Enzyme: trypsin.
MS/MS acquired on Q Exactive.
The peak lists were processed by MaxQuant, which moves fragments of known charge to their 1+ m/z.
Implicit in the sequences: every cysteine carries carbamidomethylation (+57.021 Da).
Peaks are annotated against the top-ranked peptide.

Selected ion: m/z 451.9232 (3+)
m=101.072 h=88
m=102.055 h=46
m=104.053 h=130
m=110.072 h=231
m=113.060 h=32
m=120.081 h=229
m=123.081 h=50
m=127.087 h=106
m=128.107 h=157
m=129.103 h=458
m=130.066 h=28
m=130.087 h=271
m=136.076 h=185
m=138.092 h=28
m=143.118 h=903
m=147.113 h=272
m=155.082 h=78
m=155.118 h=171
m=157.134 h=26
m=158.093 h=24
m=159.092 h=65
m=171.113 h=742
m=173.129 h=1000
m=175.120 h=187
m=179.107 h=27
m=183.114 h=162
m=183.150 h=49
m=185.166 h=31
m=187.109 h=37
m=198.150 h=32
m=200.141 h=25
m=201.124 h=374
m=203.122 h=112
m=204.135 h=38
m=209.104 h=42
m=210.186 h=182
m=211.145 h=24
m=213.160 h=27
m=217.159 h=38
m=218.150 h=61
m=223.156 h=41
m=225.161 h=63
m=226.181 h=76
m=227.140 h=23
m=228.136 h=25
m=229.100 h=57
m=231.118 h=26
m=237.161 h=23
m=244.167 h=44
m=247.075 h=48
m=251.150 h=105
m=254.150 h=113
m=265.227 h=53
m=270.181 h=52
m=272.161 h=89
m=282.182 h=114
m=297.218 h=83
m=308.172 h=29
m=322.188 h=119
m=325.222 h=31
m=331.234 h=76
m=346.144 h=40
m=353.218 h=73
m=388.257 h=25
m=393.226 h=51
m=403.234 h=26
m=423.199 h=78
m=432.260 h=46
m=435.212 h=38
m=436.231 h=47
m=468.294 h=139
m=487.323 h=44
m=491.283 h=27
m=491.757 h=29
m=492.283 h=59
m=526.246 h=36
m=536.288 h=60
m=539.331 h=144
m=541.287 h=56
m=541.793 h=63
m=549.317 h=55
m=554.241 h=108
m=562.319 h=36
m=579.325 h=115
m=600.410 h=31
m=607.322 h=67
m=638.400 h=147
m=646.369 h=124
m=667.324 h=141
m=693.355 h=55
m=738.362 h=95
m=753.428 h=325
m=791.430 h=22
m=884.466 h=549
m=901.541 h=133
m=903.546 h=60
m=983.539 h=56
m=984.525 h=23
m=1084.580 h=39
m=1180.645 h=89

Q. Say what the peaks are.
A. 147.113 [y1], 218.150 [y2], 331.234 [y3], 468.294 [y4], 539.331 [y5], 638.400 [y6], 753.428 [y7], 884.466 [y8], 983.539 [y9], 1084.580 [y10], 171.113 [b2], 270.181 [b3], 129.103 [y1-H2O], 130.087 [y1-NH3], 200.141 [y2-H2O], 201.124 [y2-NH3], 353.218 [b4-H2O], 143.118 [a2], 203.122 [internal VM-CO], 209.104 [internal AH], 223.156 [internal HL-CO], 231.118 [internal VM], 247.075 [internal MD], 251.150 [internal HL], 254.150 [internal AVT-H2O], 272.161 [internal AVT], 308.172 [internal VAH], 322.188 [internal AHL], 346.144 [internal VMD], 393.226 [internal AHLA], 423.199 [internal DVAH], 104.053 [imm M], 110.072 [imm H]

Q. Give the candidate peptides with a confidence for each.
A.
  VAVTVMDVAHLAK - confident, 99%